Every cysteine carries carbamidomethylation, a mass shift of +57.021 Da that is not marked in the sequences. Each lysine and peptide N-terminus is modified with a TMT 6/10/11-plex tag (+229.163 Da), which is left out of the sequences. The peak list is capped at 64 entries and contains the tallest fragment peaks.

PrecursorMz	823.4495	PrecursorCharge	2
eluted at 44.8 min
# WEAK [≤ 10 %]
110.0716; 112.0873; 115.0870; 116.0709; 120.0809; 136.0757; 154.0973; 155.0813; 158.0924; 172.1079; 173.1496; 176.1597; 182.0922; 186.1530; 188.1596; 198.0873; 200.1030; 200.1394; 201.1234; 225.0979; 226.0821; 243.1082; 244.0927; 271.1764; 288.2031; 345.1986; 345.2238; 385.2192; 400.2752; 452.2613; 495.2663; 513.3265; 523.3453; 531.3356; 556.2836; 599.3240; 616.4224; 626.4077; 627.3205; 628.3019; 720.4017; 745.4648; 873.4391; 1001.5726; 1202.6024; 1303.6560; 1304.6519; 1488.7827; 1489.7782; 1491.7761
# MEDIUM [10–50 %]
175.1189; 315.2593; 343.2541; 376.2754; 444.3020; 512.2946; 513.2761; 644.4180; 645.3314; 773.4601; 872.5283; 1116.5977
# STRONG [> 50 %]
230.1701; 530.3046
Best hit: ITSLEVEN(+0.98)QNLR (prob. 0.99)
Modifications: deamidation on N8 | Calculated monoisotopic mass: 1644.8886 Da | Precursor mass error: -2.5 ppm | Explained intensity: 78% | Cleavages seen: 10 of 11 | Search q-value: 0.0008
Fragment ions: [(112.0873, "imm. R-NH3"), (158.0924, "y1-NH3+"), (175.1189, "y1+"), (201.1234, "int SL"), (230.1701, "intact tag"), (243.1082, "int QN"), (244.0927, "int N(+0.98)Q"), (271.1764, "y2-NH3+"), (288.2031, "y2+"), (315.2593, "a1+"), (343.2541, "b1+"), (385.2192, "y3-NH3+"), (444.3020, "b2+"), (512.2946, "y4-H2O+"), (513.2761, "y4-NH3+"), (513.3265, "b3-H2O+"), (530.3046, "y4+"), (531.3356, "b3+"), (616.4224, "a4+"), (626.4077, "b4-H2O+"), (628.3019, "y5-NH3+"), (644.4180, "b4+"), (645.3314, "y5+"), (745.4648, "a5+"), (773.4601, "b5+"), (872.5283, "b6+"), (873.4391, "y7+"), (1001.5726, "b7+"), (1116.5977, "b8+"), (1202.6024, "y10+"), (1303.6560, "y11+"), (1304.6519, "y11+ M+1")]

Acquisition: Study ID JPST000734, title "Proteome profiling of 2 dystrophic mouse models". Species of origin: Mus musculus. Conditions of this sample: strain: C57BL/6 background; material: tibialis anterior muscle; health: mixed: healthy and Duchenne muscular dystrophy models; time: 80 weeks of age; multiplexed genotypes: wild type, mdx, mdx52 (3 mice each); fraction: IEF fraction 16. Digestion enzyme: trypsin. Which instrument and fragmentation? Q Exactive and HCD.